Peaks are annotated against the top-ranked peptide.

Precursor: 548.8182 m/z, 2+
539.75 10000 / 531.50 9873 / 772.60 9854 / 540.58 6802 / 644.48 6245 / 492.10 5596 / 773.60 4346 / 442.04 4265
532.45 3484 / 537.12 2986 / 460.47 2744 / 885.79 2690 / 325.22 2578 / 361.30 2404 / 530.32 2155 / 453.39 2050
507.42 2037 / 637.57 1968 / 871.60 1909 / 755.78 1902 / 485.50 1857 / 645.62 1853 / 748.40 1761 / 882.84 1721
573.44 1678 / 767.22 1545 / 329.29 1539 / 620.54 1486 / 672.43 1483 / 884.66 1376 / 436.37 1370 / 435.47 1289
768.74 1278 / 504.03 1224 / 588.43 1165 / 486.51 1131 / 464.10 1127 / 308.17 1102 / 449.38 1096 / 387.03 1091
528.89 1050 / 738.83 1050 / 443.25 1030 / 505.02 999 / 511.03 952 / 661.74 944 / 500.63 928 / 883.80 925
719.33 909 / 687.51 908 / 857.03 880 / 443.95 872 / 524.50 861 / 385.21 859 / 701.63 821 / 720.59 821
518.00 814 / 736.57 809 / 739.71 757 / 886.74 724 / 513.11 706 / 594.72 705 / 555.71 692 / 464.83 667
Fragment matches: 539.75 = parent-H2O²⁺, 772.60 = y6, 644.48 = y5, 492.10 = y8²⁺, 773.60 = y6 M+1, 460.47 = y3, 885.79 = y7, 325.22 = b3, 361.30 = y2, 453.39 = b4, 507.42 = b5-NH3, 637.57 = b6, 645.62 = y5 M+1, 573.44 = y4, 436.37 = b4-NH3, 387.03 = y6²⁺, 524.50 = b5, 736.57 = b7, 886.74 = y7 M+1
Sequences that fit:
1. NPIQALVWR | 99%
Calculated monoisotopic mass: 1095.6189 Da
Precursor error: +2.7 ppm
Intensity explained: 45%
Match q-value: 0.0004

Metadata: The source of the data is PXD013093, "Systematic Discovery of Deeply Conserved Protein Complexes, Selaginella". The sample derives from Selaginella moellendorffii. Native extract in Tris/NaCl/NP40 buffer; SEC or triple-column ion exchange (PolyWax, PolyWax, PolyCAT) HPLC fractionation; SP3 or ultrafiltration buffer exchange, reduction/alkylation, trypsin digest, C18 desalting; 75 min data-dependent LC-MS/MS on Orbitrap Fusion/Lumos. Recorded for this sample: run type: fraction series; material: green tissue; extract: native protein extract, size exclusion chromatography; fraction: SEC fraction 05. Proteins were cut into peptides with trypsin. The instrument in this experiment was Orbitrap Fusion Lumos. MS2 resolution: low (0.5 m/z tolerance).